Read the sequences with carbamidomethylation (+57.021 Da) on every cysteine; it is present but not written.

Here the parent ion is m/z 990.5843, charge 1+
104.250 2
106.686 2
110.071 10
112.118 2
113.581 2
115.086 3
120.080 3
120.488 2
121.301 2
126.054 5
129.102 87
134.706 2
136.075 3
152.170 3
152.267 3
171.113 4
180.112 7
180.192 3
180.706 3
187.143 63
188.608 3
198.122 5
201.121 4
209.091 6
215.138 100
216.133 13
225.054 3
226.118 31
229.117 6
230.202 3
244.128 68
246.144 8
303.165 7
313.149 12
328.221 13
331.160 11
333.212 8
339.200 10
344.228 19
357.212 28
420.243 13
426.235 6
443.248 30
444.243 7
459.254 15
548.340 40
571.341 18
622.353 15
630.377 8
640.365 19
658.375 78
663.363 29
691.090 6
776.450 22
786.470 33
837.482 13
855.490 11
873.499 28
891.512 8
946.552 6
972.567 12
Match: TIIDKSKSV, confident, 99%
Chemical formula: C43H79N11O15 | Monoisotopic mass: 989.5757 Da | Mass error: +1.3 ppm | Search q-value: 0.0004 | Source protein: Hydroxymethylglutaryl-CoA synthase, cytoplasmic (HMGCS1, Q01581) | Residues whose order the peaks leave open: T1-I2
Annotation:
m/z 215.138: b(2)
m/z 658.375: b(6)
m/z 244.128: int. DK
m/z 187.143: a(2)
m/z 548.340: y(5)
m/z 786.470: b(7)
m/z 443.248: b(4)
m/z 663.363: y(6)
m/z 873.499: b(8)
m/z 357.212: int. IDK
m/z 776.450: y(7)
m/z 640.365: b(6)-18
m/z 344.228: int. KSK
m/z 571.341: b(5)
m/z 459.254: int. DKSK
m/z 216.133: int. KS
m/z 420.243: y(4)
m/z 328.221: b(3)
m/z 313.149: int. DKS-18
m/z 972.567: precursor-18
m/z 855.490: b(8)-18
m/z 331.160: int. DKS
m/z 333.212: y(3)
m/z 630.377: a(6)
m/z 444.243: int. IDKS
m/z 303.165: int. SKS
m/z 229.117: int. ID
m/z 198.122: int. KS-18
m/z 201.121: int. ID-28

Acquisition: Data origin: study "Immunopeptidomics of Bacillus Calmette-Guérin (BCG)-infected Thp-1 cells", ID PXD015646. Recorded for this sample: organism: Homo sapiens infected with Mycobacterium bovis BCG; strain: THP-1; material: macrophage-like cells (PMA-differentiated); treatment: infection with BCG-GFP; extract: HLA class I-bound peptides (W6/32 immunoprecipitation); fraction: pooled odd HPLC fractions. The peptides were analyzed without enzymatic digestion. Spectra were acquired on Orbitrap Fusion Lumos.